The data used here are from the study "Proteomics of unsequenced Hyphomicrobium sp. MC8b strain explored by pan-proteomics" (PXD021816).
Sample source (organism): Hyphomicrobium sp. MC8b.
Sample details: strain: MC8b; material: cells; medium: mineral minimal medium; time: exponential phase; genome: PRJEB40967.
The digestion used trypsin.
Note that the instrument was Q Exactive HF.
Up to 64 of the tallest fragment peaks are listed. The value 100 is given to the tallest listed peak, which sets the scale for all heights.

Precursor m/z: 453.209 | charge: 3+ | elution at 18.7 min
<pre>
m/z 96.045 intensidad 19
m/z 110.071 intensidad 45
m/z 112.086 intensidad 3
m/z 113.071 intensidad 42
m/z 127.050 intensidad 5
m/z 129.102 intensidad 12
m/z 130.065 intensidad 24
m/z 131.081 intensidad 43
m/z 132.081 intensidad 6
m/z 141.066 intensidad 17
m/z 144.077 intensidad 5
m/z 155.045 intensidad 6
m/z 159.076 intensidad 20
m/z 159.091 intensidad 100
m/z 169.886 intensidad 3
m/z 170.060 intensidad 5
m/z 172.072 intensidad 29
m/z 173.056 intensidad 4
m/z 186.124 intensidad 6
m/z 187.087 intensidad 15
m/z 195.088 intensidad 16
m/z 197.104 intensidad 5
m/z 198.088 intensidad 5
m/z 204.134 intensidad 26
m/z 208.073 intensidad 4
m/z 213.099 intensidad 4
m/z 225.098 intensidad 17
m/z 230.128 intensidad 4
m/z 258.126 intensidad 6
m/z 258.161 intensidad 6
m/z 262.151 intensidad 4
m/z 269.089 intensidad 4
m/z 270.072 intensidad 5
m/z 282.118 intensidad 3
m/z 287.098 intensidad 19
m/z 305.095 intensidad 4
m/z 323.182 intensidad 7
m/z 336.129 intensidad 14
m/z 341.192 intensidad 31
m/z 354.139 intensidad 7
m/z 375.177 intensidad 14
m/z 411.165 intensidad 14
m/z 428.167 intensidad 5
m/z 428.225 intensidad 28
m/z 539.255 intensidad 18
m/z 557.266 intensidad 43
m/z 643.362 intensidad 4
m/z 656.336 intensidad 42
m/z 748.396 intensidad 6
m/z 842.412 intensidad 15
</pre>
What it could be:
1. GTNGDAWVESHGK | very strong, 99%
Modifications: none
Calculated mass: 1356.6058 Da
Explained intensity: 73%
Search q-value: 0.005
Protein: Chaperone protein DnaK (dnaK, N0BI52)
Location: 96-108
Measured neutral mass: 1356.605 Da
Residues the ladder does not order: G1-T2, N3-A6, G12-K13
Matched peaks:
* 204.134 = y2
* 341.192 = y3
* 428.225 = y4
* 557.266 = y5
* 656.336 = y6
* 842.412 = y7
* 159.076 = b2
* 129.102 = y1-H2O
* 186.124 = y2-H2O
* 323.182 = y3-H2O
* 539.255 = y5-H2O
* 141.066 = b2-H2O
* 131.081 = a2
* 144.077 = internal NG-CO
* 172.072 = internal NG
* 173.056 = internal GD
* 195.088 = internal HG
* 197.104 = internal SH-CO
* 225.098 = internal SH
* 282.118 = internal SHG
* 287.098 = internal NGD
* 336.129 = internal ESH-H2O
* 354.139 = internal ESH
* 110.071 = H immonium
* 159.091 = W immonium